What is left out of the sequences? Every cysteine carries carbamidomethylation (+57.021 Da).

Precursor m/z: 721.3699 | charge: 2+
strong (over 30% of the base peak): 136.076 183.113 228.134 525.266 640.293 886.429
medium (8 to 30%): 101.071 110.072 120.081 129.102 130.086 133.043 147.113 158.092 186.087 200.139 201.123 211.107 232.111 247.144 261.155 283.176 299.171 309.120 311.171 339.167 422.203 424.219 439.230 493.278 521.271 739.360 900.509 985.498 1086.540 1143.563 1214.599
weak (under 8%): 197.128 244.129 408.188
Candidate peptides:
1. LNAGTVFVN[+0.9840]TYNK, 99%
Elemental formula: C65H100N16O21 | Error: +0.2 ppm | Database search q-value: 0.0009 | Protein: formyltetrahydrofolate dehydrogenase (aldh1l1, A0A8C4HCS5) | Residues whose order the peaks leave open: L1-N2
Ions assigned:
ion	m/z
y1	147.11
y2	261.16
y3	424.22
y4	525.27
y5	640.29
y6	739.36
y7	886.43
y8	985.50
y9	1086.54
y10	1143.56
y11	1214.60
b2	228.13
b3	299.17
y1-H2O	129.10
y1-NH3	130.09
y2-NH3	244.13
b2-NH3	211.11
b4-NH3	339.17
b5-H2O	439.23
a2	200.14
int. NA-CO	158.09
int. TV-H2O	183.11
int. NA	186.09
int. TV	201.12
int. VF	247.14
F immonium	120.08
Y immonium	136.08

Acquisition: The analysed material came from Dicentrarchus labrax. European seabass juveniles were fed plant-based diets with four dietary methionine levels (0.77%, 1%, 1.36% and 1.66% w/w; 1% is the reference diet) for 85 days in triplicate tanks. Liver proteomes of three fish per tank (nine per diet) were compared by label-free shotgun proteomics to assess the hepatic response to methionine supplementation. Sample details: material: liver; time: 85 days of feeding. Protease used: trypsin. MS used: Q Exactive.